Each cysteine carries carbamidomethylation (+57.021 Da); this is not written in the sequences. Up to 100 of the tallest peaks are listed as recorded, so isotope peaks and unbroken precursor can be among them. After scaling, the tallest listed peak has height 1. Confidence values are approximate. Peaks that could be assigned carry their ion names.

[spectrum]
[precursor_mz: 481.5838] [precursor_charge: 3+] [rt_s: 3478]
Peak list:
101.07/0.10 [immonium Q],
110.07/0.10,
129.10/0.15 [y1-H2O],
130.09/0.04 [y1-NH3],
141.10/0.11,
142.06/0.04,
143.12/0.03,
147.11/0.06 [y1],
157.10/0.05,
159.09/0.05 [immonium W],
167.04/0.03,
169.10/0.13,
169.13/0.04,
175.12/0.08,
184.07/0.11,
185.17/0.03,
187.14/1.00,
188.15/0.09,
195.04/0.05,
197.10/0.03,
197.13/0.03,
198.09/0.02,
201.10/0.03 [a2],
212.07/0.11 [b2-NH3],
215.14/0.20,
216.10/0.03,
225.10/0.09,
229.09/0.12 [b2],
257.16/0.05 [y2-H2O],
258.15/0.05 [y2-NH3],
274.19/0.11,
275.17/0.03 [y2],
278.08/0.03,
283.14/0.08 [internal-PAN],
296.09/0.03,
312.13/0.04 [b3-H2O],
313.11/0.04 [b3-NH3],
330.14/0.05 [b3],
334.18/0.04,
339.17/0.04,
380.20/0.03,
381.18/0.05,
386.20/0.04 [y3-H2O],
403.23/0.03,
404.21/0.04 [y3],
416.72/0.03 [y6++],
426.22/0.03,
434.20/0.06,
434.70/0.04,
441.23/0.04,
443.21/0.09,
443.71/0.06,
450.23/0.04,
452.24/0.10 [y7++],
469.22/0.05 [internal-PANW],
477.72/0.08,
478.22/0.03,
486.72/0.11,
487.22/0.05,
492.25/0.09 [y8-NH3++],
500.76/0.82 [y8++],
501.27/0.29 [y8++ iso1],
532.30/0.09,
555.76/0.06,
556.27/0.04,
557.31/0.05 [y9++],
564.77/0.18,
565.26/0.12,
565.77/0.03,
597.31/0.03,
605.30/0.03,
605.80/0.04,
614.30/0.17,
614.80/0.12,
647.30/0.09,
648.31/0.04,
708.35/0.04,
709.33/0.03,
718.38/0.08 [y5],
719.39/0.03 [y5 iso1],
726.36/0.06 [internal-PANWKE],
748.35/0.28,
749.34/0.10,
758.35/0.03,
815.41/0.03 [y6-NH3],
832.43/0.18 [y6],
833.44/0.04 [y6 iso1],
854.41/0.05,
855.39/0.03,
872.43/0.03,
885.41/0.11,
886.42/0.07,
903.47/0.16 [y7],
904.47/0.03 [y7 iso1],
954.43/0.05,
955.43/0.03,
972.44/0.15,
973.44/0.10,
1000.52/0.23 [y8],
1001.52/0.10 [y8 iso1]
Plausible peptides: {"NNTIPANWKEQK": "99%"}
Theoretical neutral mass: 1441.7314 Da
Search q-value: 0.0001
From protein: Mitochondrial inner membrane m-AAA protease component YTA12 (YTA12, P40341)
Protein positions: 86-97
Neutral mass: 1441.730 Da

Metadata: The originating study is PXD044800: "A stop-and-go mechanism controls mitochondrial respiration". organism=Saccharomyces cerevisiae. The sample: material: mitochondria. Proteins were subjected to digestion with trypsin. The spectra were recorded on Orbitrap Exploris 480.